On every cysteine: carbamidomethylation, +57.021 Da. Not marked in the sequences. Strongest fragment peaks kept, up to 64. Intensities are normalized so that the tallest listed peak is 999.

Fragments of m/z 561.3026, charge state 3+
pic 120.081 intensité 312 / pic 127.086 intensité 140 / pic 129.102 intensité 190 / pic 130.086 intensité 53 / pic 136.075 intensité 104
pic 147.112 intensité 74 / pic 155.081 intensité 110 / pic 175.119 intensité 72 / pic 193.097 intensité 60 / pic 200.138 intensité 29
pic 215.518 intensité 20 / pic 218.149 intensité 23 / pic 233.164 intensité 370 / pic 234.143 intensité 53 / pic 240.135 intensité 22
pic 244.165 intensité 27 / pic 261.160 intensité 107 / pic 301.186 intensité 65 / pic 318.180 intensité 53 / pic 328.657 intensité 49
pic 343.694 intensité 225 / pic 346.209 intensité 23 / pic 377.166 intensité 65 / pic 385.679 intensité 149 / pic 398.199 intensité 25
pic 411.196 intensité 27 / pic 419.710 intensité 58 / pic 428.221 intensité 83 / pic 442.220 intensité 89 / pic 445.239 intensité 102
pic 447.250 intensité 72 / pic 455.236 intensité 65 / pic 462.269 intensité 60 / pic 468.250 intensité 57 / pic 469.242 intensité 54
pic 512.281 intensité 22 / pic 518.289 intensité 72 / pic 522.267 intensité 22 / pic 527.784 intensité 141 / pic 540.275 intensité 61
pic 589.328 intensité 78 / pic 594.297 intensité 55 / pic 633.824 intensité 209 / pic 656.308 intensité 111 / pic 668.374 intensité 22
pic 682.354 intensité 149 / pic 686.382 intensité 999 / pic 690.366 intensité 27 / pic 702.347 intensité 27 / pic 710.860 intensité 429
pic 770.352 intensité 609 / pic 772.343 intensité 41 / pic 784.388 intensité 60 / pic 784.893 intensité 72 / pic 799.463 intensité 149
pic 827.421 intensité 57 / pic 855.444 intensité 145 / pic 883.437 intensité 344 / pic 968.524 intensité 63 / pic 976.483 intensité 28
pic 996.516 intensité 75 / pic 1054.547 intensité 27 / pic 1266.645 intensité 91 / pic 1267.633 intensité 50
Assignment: DGRGAAQNIIPAATGAAK
Posterior probability: 99%
Precursor error: -2.8 ppm
Share of listed intensity explained: 52%
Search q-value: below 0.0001
From protein: Glyceraldehyde-3-phosphate dehydrogenase (100118170, A0A7M7QU19)
Organism: Nasonia vitripennis
Observed mass: 1680.886 Da
Stretches of unproven order: D1-Q7, G15-A16
Peak identities:
- y1, 147.112
- y2, 218.149
- y4, 346.209
- y5, 447.250
- y6, 518.289
- y7, 589.328
- y8, 686.382
- y8^2+, 343.694
- y9, 799.463
- b7, 656.308
- b7^2+, 328.657
- b8, 770.352
- b8^2+, 385.679
- b9, 883.437
- b9^2+, 442.220
- b10, 996.516
- y1-H2O, 129.102
- y1-NH3, 130.086
- y2-H2O, 200.138
- y8-H2O, 668.374
- b8-NH3^2+, 377.166
- a9, 855.444
- a10, 968.524
- internal PAA, 240.135
- internal PAATG, 398.199
- internal PAATGA, 469.242

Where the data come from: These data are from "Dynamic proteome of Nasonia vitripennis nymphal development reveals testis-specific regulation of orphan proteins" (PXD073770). Sample species: Nasonia vitripennis. Enzymatic digestion was performed using trypsin. The instrument in this experiment was Q Exactive HF.